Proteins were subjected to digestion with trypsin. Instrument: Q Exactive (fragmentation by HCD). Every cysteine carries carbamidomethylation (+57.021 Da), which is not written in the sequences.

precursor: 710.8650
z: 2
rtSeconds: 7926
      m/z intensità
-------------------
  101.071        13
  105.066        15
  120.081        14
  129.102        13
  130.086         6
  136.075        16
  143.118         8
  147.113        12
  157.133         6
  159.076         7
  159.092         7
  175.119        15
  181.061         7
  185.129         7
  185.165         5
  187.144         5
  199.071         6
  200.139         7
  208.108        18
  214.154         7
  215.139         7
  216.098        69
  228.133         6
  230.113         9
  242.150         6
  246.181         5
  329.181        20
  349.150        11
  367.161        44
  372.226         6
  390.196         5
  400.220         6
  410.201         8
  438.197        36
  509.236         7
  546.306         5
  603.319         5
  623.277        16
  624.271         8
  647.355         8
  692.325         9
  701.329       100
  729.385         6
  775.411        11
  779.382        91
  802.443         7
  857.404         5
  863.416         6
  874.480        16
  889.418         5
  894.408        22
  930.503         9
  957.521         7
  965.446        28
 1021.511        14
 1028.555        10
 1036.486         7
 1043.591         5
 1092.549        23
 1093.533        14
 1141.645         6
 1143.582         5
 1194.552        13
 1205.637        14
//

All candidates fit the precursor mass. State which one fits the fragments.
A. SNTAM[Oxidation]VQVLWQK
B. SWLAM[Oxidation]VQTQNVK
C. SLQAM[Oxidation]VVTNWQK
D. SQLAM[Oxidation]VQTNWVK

Answer: D
The b and y ion matches total 1 for A, 2 for B, 7 for C and 13 for D.

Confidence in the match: 99%
Fragment matches:
- b_2, 216.098
- y_9, 1092.549
- b_3, 329.181
- y_7, 874.480
- y_8, 1021.511
- y_10, 1205.637
- y_1-H2O, 129.102
- Q immonium, 101.071
- y_1, 147.113
- y_6, 775.411
- y_9-CH4SO, 1028.555
- y_5, 647.355
- y_8-CH4SO, 957.521
- W immonium, 159.092
- b_2-NH3, 199.071
- y_1-NH3, 130.086
- a_4, 372.226
- b_4, 400.220
- y_2, 246.181
- y_4, 546.306
- y_10^2, 603.319
Probable co-eluting peptide: QPTGAADPASYWR [z=2] - y_1 175.119, y_6 779.382, y_7 894.408, y_8 965.446, y_9 1036.486, y_11 1194.552